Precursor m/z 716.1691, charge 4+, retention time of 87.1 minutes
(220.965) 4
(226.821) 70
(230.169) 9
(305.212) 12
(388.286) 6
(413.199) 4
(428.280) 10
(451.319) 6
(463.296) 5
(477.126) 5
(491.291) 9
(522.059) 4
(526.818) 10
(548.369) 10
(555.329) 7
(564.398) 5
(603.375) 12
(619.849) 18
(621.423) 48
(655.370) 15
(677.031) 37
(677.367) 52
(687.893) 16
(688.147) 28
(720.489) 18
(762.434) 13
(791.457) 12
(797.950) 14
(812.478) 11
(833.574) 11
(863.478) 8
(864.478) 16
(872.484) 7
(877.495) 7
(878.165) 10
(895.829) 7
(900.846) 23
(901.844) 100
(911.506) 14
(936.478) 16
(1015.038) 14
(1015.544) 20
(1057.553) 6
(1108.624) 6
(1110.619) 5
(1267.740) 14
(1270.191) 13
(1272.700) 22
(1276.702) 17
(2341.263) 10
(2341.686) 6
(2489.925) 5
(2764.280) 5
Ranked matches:
1. (tmtpro)-WK(tmtpro)EGEATLAPSLDLVGK(tmtpro)I with a sodium ion in place of a proton (+21.982 Da); the site is not settled - 0.90
Annotated peaks: cleaved tag 305.21, a1 463.30, b1 491.29, b3^2+ 526.82, b4^2+ 555.33, y2 564.40, b5^2+ 619.85, y3 621.42, b6^2+ 655.37, y4 720.49, b8^2+ 762.43, b9^2+ 797.95, y13^2+ 812.48, y5 833.57, b13^2+ 1015.04, b13^2+ M+1 1015.54, y9 1267.74

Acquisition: Proteins were subjected to digestion with trypsin. Analysis was carried out on Orbitrap Fusion Lumos.